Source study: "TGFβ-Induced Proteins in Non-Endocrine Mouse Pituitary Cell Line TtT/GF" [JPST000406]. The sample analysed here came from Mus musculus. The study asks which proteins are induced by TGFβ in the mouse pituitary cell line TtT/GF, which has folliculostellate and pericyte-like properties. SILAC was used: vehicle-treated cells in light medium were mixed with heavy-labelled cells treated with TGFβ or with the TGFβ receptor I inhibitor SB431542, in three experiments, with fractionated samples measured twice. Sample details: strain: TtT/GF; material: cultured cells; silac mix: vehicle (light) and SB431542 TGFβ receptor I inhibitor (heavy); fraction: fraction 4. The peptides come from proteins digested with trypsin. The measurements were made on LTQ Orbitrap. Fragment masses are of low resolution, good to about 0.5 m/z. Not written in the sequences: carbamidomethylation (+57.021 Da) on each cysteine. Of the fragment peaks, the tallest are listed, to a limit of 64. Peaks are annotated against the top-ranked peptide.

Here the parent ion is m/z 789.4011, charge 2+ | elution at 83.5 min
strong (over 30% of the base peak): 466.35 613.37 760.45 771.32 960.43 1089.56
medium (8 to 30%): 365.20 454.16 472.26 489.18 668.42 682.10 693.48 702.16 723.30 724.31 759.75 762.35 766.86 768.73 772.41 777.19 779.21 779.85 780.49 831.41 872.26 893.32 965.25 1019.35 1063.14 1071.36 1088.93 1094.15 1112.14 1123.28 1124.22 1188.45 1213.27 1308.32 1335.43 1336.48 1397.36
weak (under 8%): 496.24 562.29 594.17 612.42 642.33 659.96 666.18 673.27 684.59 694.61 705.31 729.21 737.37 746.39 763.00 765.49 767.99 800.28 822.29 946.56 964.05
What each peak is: 365.20 = y3 +LAR[Label:13C(6)]; 466.35 = y4 +T; 613.37 = y5 +F; 760.45 = y6 +F; 831.41 = y7 +A; 960.43 = y8 +E; 1089.56 = y9 +E; 1188.45 = y10 +V; 489.18 = b5; 965.25 = b9; 693.48 = y12-H2O²⁺; 729.21 = b7-H2O; 800.28 = b8-H2O; 780.49 = parent-H2O²⁺
Shortlist:
* SSTNVEEAFFTLAR[Label:13C(6)] (prob. 0.99)
Elemental formula: C63[13C]6H106N18O24
Monoisotopic mass: 1576.7829 Da
Error: +3.0 ppm
Source protein: Ras-related protein Rab-8B (Rab8b, P61028)
Position in protein: 154-167
Protein's organism: Mus musculus
Measured neutral mass: 1576.788 Da
Residues the ladder does not order: S1-N4, L12-R14